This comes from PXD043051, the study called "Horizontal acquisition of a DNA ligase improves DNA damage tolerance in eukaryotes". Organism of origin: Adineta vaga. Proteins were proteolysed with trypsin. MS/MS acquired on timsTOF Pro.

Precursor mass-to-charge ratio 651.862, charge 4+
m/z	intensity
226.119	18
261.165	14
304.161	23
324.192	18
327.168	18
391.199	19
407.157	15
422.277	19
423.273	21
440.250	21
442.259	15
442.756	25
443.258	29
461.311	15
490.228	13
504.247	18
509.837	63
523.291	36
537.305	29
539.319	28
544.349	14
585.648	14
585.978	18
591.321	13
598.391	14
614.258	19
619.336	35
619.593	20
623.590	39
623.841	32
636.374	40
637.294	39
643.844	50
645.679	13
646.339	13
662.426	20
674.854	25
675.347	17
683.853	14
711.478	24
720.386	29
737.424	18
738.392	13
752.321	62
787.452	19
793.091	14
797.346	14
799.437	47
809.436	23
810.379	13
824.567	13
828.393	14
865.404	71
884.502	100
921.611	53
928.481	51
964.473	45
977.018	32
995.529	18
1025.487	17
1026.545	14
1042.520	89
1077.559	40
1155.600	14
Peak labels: none made
Top hit: none found